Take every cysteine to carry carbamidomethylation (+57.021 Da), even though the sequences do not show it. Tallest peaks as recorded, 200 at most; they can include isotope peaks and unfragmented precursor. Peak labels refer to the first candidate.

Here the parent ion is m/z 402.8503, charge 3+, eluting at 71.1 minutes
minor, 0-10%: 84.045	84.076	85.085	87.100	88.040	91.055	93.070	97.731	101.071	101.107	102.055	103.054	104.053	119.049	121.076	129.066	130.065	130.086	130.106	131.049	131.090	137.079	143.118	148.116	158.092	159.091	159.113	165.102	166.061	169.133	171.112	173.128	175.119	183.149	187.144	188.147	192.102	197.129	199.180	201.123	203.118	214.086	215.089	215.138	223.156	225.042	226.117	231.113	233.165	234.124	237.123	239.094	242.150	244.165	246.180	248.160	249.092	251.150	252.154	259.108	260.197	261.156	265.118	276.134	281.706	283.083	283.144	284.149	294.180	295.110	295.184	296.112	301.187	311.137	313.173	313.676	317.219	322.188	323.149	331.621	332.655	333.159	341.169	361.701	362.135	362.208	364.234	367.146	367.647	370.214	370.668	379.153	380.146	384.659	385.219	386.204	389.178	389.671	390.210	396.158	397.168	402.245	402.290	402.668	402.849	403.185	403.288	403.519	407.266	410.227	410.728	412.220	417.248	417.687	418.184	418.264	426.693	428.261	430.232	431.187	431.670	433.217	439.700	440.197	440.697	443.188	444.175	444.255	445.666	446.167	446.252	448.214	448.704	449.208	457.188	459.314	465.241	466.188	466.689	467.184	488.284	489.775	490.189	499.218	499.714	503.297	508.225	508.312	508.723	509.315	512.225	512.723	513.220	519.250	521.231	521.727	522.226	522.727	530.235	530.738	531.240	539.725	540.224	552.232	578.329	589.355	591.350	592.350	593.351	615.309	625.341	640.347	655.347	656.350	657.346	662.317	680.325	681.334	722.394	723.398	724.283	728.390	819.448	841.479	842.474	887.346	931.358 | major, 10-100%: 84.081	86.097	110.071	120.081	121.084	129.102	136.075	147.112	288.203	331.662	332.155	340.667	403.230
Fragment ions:
120.081  imm(F)
332.155  y6-NH3++
84.081  imm(K-NH3)
136.075  imm(Y)
340.667  y6++
129.102  y1-H2O
331.662  y6-H2O++
147.112  y1
121.084  imm(F) 13C
130.086  y1-NH3
283.144  a2
530.235  y9++
521.231  y9-H2O++
521.727  y9-H2O++ 13C
332.655  y6-NH3++ 13C
448.704  y8++
402.849  p+++
530.738  y9++ 13C
341.169  y6++ 13C
439.700  y8-H2O++
522.226  y9-H2O++ 13C2
680.325  y6
440.197  y8-H2O++ 13C
311.137  b2
197.129  int. PV
403.185  p+++ 13C
143.118  int. AV-CO
130.106  y1-H2O 13C
137.079  imm(Y) 13C
662.317  y6-H2O
171.112  int. AV
159.113  y3++
169.133  int. PV-CO
681.334  y6 13C
85.085  imm(K-NH3) 13C
101.107  imm(K)
317.219  y3
246.180  y2
284.149  a2 13C
467.184  y4-NH3
237.123  int. YT-CO
389.178  y7-H2O++
380.146  int. YTD
333.159  y6-NH3++ 13C2
403.519  p+++ 13C2
440.697  y8-H2O++ 13C2
131.090  y1-NH3 13C
148.116  y1 13C
522.727  y9-H2O++ 13C3
389.671  y7-NH3++
449.208  y8++ 13C
88.040  imm(D)
362.135  int. YTD-H2O
531.240  y9++ 13C2
265.118  int. YT
Potential peptides:
* FYTDPVEAVK, carrying a calcium ion in place of two protons (+37.947 Da) at an undetermined site [0.90]
From protein: Succinyl-CoA:3-ketoacid coenzyme A transferase 1, mitochondrial (Oxct1, Q9D0K2); Neutral mass: 1205.529 Da

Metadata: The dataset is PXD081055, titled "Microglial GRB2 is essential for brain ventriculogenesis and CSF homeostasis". The sample was obtained from Mus musculus. The sample: material: whole brain; genotype: wild type (Grb2 fl/fl control). Proteolytic enzyme: trypsin. Fragment spectra were generated by HCD and measured on Q Exactive Plus.